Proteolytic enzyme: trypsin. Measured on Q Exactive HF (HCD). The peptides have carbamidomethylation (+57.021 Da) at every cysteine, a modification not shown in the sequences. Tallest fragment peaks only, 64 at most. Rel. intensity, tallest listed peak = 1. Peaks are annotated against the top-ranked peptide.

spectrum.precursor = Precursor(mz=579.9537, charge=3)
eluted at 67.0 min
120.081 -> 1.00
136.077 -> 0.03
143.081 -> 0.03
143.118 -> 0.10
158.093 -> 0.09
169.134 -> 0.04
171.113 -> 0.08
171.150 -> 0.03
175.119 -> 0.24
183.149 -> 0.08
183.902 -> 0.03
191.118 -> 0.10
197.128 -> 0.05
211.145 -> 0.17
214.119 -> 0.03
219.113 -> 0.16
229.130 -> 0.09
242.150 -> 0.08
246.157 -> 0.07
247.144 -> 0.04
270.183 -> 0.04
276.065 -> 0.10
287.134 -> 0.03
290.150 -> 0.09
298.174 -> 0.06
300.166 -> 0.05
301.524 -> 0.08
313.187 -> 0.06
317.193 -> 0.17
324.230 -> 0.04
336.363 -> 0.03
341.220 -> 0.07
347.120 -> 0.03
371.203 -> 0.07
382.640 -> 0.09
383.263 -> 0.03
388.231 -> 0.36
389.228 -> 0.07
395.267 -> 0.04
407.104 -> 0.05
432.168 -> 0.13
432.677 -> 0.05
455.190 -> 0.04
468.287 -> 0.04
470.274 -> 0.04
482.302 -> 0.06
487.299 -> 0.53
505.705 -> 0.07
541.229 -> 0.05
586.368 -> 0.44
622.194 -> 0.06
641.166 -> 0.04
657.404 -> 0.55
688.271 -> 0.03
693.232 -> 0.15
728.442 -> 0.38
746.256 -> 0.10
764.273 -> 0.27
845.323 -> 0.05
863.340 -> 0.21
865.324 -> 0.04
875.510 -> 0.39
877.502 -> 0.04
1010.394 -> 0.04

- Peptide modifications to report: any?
  No modification to report.

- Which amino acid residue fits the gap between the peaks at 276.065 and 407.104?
  The difference is 131.039, which corresponds to methionine (M), residue mass 131.040.

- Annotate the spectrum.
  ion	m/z
y1	175.12
y2	246.16
y3	317.19
y4	388.23
y5	487.30
y6	586.37
y7	657.40
y8	728.44
y9	875.51
b2	276.07
b3	407.10
b6	622.19
b7	693.23
b8	764.27
b9	863.34
y1-NH3	158.09
y2-NH3	229.13
y3-NH3	300.17
y4-NH3	371.20
y5-NH3	470.27
b8-H2O	746.26
b9-H2O	845.32
int(AA)	143.08
int(AV-CO)	143.12
int(AV)	171.11
int(FA-CO)	191.12
int(AAA)	214.12
int(FA)	219.11
int(AAV)	242.15
int(VF)	247.14
int(AVV)	270.18
int(SGAA)	287.13
int(FAA)	290.15
int(AAAV)	313.19
int(AAVV)	341.22
F immonium	120.08

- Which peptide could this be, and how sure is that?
  CDMSGAAAVFAAVVAAAR (99%)

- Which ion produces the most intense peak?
  The ion F immonium gives the peak at m/z 120.081; it corresponds to the immonium ion of phenylalanine.

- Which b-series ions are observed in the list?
  b2, b3, b6, b7, b8 and b9.

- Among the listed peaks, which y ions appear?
  y1, y2, y3, y4, y5, y6, y7, y8 and y9.

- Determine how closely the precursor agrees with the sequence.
  With a calculated m/z of 579.9519, the error comes to +3.1 ppm.